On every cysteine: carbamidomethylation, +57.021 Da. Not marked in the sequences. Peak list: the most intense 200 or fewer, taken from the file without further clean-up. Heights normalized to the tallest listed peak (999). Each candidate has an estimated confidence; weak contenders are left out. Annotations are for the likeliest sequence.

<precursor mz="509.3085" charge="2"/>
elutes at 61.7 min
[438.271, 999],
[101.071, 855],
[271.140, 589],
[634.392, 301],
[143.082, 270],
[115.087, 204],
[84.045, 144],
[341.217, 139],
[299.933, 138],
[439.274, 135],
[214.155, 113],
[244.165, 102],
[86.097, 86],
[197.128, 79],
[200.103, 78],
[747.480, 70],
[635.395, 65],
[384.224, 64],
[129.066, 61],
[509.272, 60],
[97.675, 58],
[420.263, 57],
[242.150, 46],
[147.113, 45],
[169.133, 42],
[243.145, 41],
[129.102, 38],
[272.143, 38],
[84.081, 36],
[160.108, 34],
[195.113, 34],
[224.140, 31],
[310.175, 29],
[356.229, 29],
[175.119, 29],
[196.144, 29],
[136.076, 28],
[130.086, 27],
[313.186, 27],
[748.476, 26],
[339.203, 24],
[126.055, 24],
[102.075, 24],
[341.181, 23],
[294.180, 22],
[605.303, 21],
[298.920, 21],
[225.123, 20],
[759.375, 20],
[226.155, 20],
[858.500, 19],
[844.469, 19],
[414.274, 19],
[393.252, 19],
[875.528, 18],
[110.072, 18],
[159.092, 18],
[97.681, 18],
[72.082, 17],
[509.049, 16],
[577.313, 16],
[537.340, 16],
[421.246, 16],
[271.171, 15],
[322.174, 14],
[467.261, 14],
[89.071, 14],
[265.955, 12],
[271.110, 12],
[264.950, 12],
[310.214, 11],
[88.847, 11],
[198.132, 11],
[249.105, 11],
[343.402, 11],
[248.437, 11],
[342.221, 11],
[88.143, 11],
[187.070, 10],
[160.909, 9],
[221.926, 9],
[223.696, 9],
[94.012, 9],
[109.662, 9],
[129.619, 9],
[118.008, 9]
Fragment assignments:
147.11  y1 +K
244.17  y2 +P
341.22  y3 +P
438.27  y4 +P
537.34  y5 +V
634.39  y6 +P
747.48  y7 +L
875.53  y8 +Q
143.08  b2 +AA
271.14  b3 +Q
384.22  b4 +L
129.10  y1-H2O
130.09  y1-NH3
226.16  y2-H2O
420.26  y4-H2O
421.25  y4-NH3
858.50  y8-NH3
115.09  a2
243.15  a3
356.23  a4
169.13  internal-PV-CO
195.11  internal-PP
197.13  internal-PV
200.10  internal-AQ
214.16  internal-QL-CO
242.15  internal-QL
294.18  internal-PVP
310.21  internal-LPV
313.19  internal-AQL
339.20  internal-QLP
72.08  imm V
84.05  imm Q-NH3
84.08  imm K-NH3
86.10  imm L/I
101.07  imm Q
102.08  imm Q M+1
198.13  internal-PV M+1
272.14  b3 M+1
342.22  y3 M+1
439.27  y4 M+1
635.40  y6 M+1
748.48  y7 M+1
Proposed peptides:
1. AAQLPVPPPK: secure, 99%
Modified residues: none
Chemical formula: C48H80N12O12
Theoretical neutral mass: 1016.6019 Da
Mass error: +0.6 ppm
Explained intensity: 83%
Cleavages seen: 8 of 9
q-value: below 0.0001
Organism: Leishmania tarentolae
Neutral mass: 1016.602 Da
Order not shown by the fragments: none

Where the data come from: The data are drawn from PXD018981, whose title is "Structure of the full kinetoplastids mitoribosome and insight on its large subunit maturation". The study's record names Leishmania tarentolae and Trypanosoma cruzi cruzi. The protein sample was treated with trypsin for digestion. Measured on Q Exactive (HCD).